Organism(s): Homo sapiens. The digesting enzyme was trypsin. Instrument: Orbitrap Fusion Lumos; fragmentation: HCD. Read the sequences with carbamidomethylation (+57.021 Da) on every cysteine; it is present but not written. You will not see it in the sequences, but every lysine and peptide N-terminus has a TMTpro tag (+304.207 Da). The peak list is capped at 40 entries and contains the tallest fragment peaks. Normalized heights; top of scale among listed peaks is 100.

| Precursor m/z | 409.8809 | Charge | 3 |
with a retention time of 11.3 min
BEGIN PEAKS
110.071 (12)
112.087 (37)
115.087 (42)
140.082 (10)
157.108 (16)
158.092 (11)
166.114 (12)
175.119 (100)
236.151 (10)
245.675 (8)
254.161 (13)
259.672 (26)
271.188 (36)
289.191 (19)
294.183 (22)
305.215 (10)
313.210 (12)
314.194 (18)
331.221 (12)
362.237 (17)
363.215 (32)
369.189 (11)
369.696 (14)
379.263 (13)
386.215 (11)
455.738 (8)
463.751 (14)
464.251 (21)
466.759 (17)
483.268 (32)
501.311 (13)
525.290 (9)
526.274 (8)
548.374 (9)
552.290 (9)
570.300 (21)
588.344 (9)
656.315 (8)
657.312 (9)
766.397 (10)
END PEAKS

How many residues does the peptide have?
The peptide has 7 residues.

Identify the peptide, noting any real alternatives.
  GRS[Phospho]PDRR, probability 0.99

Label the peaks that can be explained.
ion	m/z
y1	175.119
y2	331.221
y2^2+	166.114
b1	362.237
b2^2+	259.672
y1-H2O	157.108
y1-NH3	158.092
y2-H2O	313.210
y2-NH3	314.194
y4-H2O	525.290
y4-NH3	526.274
b2-NH3	501.311
b3-H3PO4^2+	294.183
internal-PDR	369.189
imm R-NH3	112.087
intact tag	305.215

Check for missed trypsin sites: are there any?
2, namely after R2 and R6.

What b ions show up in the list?
b1 and b2.

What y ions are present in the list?
y1 and y2.